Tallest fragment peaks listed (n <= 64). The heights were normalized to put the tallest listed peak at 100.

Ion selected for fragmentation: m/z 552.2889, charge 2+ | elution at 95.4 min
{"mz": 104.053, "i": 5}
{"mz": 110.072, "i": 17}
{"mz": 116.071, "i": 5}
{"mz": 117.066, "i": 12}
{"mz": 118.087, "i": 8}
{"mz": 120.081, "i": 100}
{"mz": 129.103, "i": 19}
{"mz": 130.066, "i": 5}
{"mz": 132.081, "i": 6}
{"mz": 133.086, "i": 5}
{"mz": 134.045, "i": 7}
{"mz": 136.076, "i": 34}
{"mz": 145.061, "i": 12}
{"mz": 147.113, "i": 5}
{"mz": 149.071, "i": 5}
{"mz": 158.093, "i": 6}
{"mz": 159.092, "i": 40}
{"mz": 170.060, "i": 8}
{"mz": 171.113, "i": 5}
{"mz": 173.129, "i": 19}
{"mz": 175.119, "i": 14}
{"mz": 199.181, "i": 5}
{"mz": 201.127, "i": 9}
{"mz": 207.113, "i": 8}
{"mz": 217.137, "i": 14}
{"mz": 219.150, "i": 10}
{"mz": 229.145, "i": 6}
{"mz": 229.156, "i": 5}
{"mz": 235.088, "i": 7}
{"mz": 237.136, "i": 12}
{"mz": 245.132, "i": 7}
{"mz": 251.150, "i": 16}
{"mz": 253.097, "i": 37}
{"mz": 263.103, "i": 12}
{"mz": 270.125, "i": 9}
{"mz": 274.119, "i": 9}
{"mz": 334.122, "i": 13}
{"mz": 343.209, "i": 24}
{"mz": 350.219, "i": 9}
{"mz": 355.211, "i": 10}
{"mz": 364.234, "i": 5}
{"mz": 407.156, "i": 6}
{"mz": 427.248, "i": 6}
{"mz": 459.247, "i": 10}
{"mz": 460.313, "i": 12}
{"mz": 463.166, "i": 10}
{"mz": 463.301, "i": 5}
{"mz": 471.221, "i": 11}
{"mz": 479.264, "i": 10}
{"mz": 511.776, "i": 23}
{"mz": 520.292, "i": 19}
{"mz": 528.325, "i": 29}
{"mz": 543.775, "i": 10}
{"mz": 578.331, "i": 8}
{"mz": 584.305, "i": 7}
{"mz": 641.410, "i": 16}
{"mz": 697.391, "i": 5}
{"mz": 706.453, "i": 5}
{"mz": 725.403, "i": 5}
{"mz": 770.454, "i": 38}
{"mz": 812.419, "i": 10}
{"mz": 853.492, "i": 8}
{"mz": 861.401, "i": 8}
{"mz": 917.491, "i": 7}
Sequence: WM[Oxidation]EIGKPAR - 99%
Modified residues: oxidation on M2; Molecular formula: C49H78N14O13S; Theoretical neutral mass: 1102.5594 Da; Precursor mass error: +3.5 ppm; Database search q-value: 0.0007; Observed mass: 1102.563 Da; Order not fixed by the main ion series: G5-K6, P7-A8
Explained peaks:
mz,ion
104.053,imm(M)
158.093,y1-NH3
159.092,imm(W)
175.119,y1
270.125,b2-CH4SO
334.122,b2
343.209,y3
427.248,y8-CH4SO^2+
459.247,y8^2+
463.166,b3
528.325,y5
543.775,parent-NH3^2+
641.410,y6
770.454,y7
853.492,y8-CH4SO
917.491,y8

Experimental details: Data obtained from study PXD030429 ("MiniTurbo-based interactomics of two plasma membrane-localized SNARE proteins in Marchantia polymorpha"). Species of origin: Marchantia polymorpha. The peptides result from digestion with trypsin. The spectra come from Q Exactive, and fragmentation was by HCD.